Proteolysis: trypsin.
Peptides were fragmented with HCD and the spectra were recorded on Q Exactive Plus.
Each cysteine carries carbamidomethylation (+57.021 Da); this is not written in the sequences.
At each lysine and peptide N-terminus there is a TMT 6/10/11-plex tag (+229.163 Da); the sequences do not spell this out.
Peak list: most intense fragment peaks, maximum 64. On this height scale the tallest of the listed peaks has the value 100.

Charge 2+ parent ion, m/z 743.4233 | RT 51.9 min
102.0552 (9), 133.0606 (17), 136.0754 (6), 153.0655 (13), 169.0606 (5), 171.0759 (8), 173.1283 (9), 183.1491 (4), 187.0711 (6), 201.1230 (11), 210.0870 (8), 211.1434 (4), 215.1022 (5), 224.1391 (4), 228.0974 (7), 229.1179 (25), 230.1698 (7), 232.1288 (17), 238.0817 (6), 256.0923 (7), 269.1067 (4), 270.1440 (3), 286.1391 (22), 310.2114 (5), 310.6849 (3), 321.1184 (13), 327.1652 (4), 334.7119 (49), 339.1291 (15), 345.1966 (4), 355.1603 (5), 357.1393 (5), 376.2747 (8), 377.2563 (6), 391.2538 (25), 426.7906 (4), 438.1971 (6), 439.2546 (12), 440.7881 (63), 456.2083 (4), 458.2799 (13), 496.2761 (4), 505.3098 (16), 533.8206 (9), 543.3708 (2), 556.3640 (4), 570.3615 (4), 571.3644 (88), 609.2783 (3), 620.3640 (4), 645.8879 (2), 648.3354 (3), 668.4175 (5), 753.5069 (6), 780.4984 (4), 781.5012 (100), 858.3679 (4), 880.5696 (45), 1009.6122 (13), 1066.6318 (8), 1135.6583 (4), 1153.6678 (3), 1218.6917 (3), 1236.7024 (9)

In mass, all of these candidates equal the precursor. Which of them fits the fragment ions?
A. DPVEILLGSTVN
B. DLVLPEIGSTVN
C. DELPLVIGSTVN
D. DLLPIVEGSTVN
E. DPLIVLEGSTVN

Choose D, DLLPIVEGSTVN. Matched b and y ions by option: 6 for A, 7 for B, 6 for C, 11 for D and 8 for E.

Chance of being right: 99%
Assigned peaks:
102.0552 immonium E
133.0606 y1
169.0606 internal-EG-H2O
173.1283 internal-TV-CO
183.1491 internal-LP-CO
187.0711 internal-EG
201.1230 internal-TV
211.1434 internal-LP
215.1022 y2-NH3
229.1179 internal-VE
230.1698 intact tag
232.1288 y2
286.1391 internal-VEG
310.2114 internal-PIV
345.1966 b1
439.2546 internal-PIVE
458.2799 b2
496.2761 internal-PIVEG
543.3708 a3
571.3644 b3
668.4175 b4
753.5069 a5
781.5012 b5
880.5696 b6
1009.6122 b7
1066.6318 b8
1135.6583 b9-H2O
1153.6678 b9
1236.7024 b10-H2O